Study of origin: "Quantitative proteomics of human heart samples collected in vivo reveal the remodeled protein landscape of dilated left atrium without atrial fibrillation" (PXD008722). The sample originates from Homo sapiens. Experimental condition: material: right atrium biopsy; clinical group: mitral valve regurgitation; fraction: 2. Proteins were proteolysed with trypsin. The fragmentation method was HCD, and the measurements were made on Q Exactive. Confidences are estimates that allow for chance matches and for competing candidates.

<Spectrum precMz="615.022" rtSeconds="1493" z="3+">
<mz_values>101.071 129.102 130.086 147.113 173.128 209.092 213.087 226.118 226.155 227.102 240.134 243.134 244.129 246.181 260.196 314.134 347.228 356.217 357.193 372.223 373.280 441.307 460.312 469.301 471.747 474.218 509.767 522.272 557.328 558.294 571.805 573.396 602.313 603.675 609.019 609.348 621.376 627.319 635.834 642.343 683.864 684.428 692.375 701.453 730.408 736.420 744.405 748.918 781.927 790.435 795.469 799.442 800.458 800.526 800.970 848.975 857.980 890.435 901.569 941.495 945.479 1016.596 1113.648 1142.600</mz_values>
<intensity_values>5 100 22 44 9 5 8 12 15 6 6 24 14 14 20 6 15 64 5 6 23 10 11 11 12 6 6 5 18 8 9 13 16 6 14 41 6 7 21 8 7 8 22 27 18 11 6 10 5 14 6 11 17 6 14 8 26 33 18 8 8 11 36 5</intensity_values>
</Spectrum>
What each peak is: y1 at 147.113, y2 at 246.181, y3 at 347.228, y4 at 460.312, y5 at 573.396, y6 at 701.453, y7 at 800.526, y8 at 901.569, y9 at 1016.596, y10 at 1113.648, y10++ at 557.328, y11++ at 621.376, y13++ at 736.420, y15++ at 857.980, b2 at 244.129, b3 at 372.223, b5 at 602.313, b6 at 730.408, b8++ at 471.747, b9++ at 522.272, b10 at 1142.600, b10++ at 571.805, b11++ at 635.834, b12++ at 692.375, b13++ at 748.918, b14++ at 799.442, b15++ at 848.975, y1-H2O at 129.102, y1-NH3 at 130.086, y6-NH3 at 684.428, b2-H2O at 226.118, b2-NH3 at 227.102, b6-NH3++ at 357.193, b11-NH3++ at 627.319, b12-NH3++ at 683.864, b14-H2O++ at 790.435, precursor-H2O+++ at 609.019, precursor-NH3+++ at 609.348, int(PD) at 213.087, int(KP) at 226.155, int(PDT) at 314.134, int(DKTE) at 474.218, imm Q at 101.071
Assignment: KDKTEKPDTVQLLTVK (confidence 99%)
Mods: none
Formula: C81H143N21O27
Share of listed intensity explained: 70%
Bond coverage: 14 of 15
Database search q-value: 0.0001
Source protein: A-kinase anchor protein 12 (AKAP12, Q02952)
Order taken from the database: T4-E5